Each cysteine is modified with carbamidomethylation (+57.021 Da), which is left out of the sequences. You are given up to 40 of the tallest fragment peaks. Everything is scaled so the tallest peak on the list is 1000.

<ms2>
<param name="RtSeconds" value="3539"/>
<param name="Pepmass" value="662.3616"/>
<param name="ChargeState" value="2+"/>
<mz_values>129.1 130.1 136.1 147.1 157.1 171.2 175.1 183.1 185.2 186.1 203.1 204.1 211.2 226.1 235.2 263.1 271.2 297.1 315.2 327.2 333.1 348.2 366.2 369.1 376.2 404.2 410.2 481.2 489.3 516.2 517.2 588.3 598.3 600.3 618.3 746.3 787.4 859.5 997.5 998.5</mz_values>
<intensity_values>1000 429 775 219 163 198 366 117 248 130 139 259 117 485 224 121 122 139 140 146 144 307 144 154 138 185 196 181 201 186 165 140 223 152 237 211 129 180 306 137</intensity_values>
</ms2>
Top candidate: TTYVIKELNDK
Probability correct: 99%
Modifications: none
Elemental formula: C59H98N14O20
Theoretical neutral mass: 1322.7082 Da
Mass error: +0.4 ppm
Explained intensity: 45%
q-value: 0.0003
Protein match: D-galactose/methyl-galactoside binding periplasmic protein MglB (mglB, P0AEE5)
Species: Escherichia coli
Precursor neutral mass: 1322.709 Da
Peak labels:
147.1: y1
376.2: y3
489.3: y4
618.3: y5
746.3: y6
859.5: y7
203.1: b2
366.2: b3
129.1: y1-H2O
185.2: b2-H2O
348.2: b3-H2O
175.1: a2
136.1: Y immonium

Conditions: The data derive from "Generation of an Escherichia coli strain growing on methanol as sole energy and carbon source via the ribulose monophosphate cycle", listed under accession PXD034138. Organism: Escherichia coli. The digesting enzyme was trypsin. Acquisition was done on Orbitrap Fusion Lumos. Low-resolution MS/MS; allow 0.5 m/z on fragment masses.